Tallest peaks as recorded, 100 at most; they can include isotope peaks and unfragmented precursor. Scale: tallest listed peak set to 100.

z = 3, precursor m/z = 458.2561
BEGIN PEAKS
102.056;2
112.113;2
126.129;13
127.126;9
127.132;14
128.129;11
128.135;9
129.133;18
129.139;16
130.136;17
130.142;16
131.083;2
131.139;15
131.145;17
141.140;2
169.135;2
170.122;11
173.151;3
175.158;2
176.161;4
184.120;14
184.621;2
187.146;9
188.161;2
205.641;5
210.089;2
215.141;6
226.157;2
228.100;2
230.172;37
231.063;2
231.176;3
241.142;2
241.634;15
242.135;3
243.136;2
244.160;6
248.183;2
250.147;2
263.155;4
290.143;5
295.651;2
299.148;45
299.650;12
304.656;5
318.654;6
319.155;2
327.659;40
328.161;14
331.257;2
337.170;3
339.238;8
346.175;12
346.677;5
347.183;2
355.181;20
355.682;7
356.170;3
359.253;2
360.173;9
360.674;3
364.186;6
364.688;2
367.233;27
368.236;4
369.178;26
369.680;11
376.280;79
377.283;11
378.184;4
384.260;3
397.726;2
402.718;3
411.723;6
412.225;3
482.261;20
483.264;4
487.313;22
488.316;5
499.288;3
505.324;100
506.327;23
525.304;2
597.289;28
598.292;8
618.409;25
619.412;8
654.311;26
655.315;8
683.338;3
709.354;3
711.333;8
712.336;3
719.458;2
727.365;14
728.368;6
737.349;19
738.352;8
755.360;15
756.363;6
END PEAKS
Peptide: (+229.16)-HDDGTLEK(+229.16)
Posterior probability: 0.99
Modifications: a TMT 6/10/11-plex tag on the N-terminus and a TMT 6/10/11-plex tag on K8
Formula: C53[13C]8H99N13[15N]2O20
Calculated mass: 1371.7400 Da
Precursor error: +4.7 ppm
Explained intensity: 84%
Cleavages seen: 7 of 7
Taxon: Desulfitobacterium hafniense
Residues the ladder does not order: none
Identified fragments:
imm(E)	102.056
reporter ion	126.129
reporter ion	127.126
reporter ion	127.132
reporter ion	128.129
reporter ion	128.135
reporter ion	129.133
reporter ion	129.139
reporter ion	130.136
reporter ion	130.142
reporter ion	131.139
reporter ion	131.145
b(1)++	184.120
b(1)++ iso1	184.621
int. TL-CO	187.146
int. TL	215.141
intact tag	230.172
int. DD	231.063
intact tag iso1	231.176
b(2)++	241.634
b(2)++ iso1	242.135
int. LE	243.136
y(2)-H2O++	244.160
b(3)-H2O++	290.143
b(3)++	299.148
b(3)++ iso1	299.650
b(4)-H2O++	318.654
b(4)-H2O++ iso1	319.155
b(4)++	327.659
b(4)++ iso1	328.161
a(1)	339.238
y(1)-NH3	359.253
b(1)	367.233
b(1) iso1	368.236
b(5)-H2O++	369.178
b(5)-H2O++ iso1	369.680
y(1)	376.280
y(1) iso1	377.283
b(5)++	378.184
b(2)	482.261
b(2) iso1	483.264
y(2)-H2O	487.313
y(2)-H2O iso1	488.316
y(2)	505.324
y(2) iso1	506.327
b(3)	597.289
b(3) iso1	598.292
y(3)	618.409
y(3) iso1	619.412
b(4)	654.311
b(4) iso1	655.315
y(4)	719.458
a(5)	727.365
a(5) iso1	728.368
b(5)-H2O	737.349
b(5)-H2O iso1	738.352
b(5)	755.360
b(5) iso1	756.363

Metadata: The sample was prepared from Desulfitobacterium hafniense DCB-2. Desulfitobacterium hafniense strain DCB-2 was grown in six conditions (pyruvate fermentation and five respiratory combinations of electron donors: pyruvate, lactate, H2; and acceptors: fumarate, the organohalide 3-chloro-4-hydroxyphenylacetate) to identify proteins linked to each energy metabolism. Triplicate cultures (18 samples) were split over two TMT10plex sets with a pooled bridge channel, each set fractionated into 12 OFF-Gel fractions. Sample details: strain: DCB-2; material: cells; extract: OFF-Gel peptide fraction; fraction: 02. Proteins were digested with trypsin. Instrument = Orbitrap Fusion Lumos; fragmentation = HCD.